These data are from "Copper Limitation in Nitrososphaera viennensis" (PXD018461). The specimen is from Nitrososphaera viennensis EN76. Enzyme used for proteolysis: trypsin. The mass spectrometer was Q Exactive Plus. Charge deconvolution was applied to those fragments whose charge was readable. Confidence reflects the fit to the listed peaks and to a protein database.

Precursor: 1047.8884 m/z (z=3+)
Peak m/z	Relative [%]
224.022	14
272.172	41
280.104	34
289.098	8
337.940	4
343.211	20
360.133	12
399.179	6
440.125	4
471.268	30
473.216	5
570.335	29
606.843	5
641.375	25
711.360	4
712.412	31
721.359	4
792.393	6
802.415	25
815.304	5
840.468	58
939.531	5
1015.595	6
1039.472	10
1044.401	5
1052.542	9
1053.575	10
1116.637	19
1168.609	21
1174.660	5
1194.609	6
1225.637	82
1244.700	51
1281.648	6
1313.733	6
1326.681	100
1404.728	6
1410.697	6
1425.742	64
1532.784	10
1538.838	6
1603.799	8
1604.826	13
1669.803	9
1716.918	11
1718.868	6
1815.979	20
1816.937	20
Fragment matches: 272.17 = y2+, 289.10 = int C[Carbamidomethyl]Q, 343.21 = y3+, 360.13 = int AC[Carbamidomethyl]Q, 471.27 = y4+, 473.22 = int C[Carbamidomethyl]QAI, 570.34 = y5+, 641.38 = y6+, 712.41 = y7+, 802.42 = b15++, 840.47 = y8+, 939.53 = y9+, 1015.60 = b9+, 1053.58 = y10+, 1116.64 = b10+, 1168.61 = y11+, 1225.64 = y12+, 1244.70 = b12+, 1326.68 = y13+, 1404.73 = b13+, 1425.74 = y14+, 1532.78 = b14+, 1538.84 = y15+, 1716.92 = b16+, 1815.98 = b17+
Candidates: {"LAFVTIRDVTGAC[Carbamidomethyl]QAIVTGDNVQAAVQAPR": 0.99}
Modifications: carbamidomethylation on C13
Chemical formula: C135H225N41O43S
Theoretical neutral mass: 3140.6401 Da
Precursor mass error: +1.1 ppm
Bond coverage: 19 of 29
Protein match: Aspartate--tRNA(Asp) ligase (aspS1, A0A060HLS2)